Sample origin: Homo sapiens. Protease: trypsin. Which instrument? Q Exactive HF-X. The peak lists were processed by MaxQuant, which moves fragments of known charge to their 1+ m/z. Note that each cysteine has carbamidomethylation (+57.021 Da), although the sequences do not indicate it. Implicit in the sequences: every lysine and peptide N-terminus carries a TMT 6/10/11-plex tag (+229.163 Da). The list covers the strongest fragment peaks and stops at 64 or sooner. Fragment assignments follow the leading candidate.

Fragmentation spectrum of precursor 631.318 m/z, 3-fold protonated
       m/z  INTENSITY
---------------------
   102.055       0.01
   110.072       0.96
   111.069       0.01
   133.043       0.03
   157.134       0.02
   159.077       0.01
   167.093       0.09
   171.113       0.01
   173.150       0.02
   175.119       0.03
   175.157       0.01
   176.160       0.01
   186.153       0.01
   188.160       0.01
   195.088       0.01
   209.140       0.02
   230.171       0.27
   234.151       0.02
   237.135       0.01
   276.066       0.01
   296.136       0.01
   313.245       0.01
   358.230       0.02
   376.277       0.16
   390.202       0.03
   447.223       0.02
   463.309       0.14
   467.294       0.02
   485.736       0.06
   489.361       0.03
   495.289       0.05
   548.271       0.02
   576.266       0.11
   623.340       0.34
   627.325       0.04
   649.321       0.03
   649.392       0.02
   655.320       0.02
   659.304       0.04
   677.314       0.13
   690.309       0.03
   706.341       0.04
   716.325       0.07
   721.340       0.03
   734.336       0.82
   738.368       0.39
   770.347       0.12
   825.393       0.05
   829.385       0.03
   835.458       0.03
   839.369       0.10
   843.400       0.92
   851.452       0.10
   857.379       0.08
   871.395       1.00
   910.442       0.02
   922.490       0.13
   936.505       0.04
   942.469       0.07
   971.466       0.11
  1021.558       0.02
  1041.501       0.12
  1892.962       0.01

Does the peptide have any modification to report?
Yes. Modification list: deamidation on N10.

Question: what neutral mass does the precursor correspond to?
Applying (m/z − 1.00728) × 3 yields 1890.932 Da.

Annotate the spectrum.
376.277 is y1 +K, 463.309 is y2 +S, 623.340 is y3 +C, 738.368 is y4 +N[+0.9840], 851.452 is y5 +I, 922.490 is y6 +A, 1021.558 is y7 +V, 390.202 is b1 +C, 447.223 is b2 +G, 576.266 is b3 +E, 677.314 is b4 +T, 734.336 is b5 +G, 871.395 is b6 +H, 485.736 is b7^2 +V, 1041.501 is b8 +A, 721.340 is y4-NH3, 659.304 is b4-H2O, 716.325 is b5-H2O, 548.271 is a3, 649.321 is a4, 706.341 is a5, 843.400 is a6, 159.077 is internal TG, 167.093 is internal GH-CO, 171.113 is internal VA, 195.088 is internal GH, 209.140 is internal HV-CO, 237.135 is internal HV, 276.066 is internal N[+0.9840]C, 296.136 is internal TGH, 102.055 is immonium E, 110.072 is immonium H, 133.043 is immonium C(cam), 230.171 is intact tag

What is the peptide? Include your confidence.
CGETGHVAIN[+0.9840]CSK
Est. probability: 0.99

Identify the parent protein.
CCHC-type zinc finger nucleic acid binding protein (CNBP, P62633), residues 140 to 152.

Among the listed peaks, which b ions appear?
b1, b2, b3, b4, b5, b6, b7 and b8.

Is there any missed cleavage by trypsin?
None were missed.